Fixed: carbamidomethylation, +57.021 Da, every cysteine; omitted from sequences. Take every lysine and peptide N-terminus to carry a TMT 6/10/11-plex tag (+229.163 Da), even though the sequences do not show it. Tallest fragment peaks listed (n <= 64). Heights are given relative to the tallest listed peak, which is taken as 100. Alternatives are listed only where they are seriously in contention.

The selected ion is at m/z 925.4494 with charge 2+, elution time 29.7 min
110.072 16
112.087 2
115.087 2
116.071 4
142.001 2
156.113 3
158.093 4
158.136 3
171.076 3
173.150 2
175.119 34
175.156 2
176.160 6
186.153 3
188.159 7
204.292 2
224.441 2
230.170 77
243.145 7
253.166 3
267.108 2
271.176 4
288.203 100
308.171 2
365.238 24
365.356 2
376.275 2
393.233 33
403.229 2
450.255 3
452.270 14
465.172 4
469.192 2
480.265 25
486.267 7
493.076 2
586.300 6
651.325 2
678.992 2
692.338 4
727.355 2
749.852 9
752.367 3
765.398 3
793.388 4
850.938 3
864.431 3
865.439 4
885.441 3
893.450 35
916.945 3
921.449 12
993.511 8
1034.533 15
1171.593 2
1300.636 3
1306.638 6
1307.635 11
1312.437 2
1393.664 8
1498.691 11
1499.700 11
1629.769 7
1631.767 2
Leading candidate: YSPSEAGLHEM[Oxidation]DIR
How sure: 99%
Alternative assignments: none in contention
PTMs: oxidation on M11 | Calculated mass: 1848.8879 Da | Explained intensity: 81% | Backbone bonds with an ion: 11 of 13 | From protein: Filamin-A (Flna, Q8BTM8) | Residues: 1832-1845 | Measured neutral mass: 1848.884 Da
Fragment assignments:
- y1, 175.119
- y2, 288.203
- y3, 403.229
- b1, 393.233
- b2, 480.265
- b5, 793.388
- b6, 864.431
- b7, 921.449
- b8, 1034.533
- b9, 1171.593
- b9²⁺, 586.300
- b10, 1300.636
- y1-NH3, 158.093
- y2-NH3, 271.176
- y4-CH4SO, 486.267
- y6-CH4SO, 752.367
- y9-CH4SO, 993.511
- y12-CH4SO, 1306.638
- y13-CH4SO, 1393.664
- b12-CH4SO, 1498.691
- a1, 365.238
- a2, 452.270
- a5, 765.398
- a7, 893.450
- prec-NH3²⁺, 916.945
- int. HE, 267.108
- int. GLH, 308.171
- immonium H, 110.072
- immonium R-NH3, 112.087
- intact tag, 230.170
- b12-CH4SO+i, 1499.700

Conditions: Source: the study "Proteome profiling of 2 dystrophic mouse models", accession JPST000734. The sample comes from Mus musculus. Sample details: strain: C57BL/6 background; material: tibialis anterior muscle; health: mixed: healthy and Duchenne muscular dystrophy models; multiplexed genotypes: wild type, mdx, mdx52 (3 mice each); fraction: IEF fraction 57. Digestion of the proteins employed trypsin. The peptide ions were fragmented by HCD; the mass spectrometer was Q Exactive.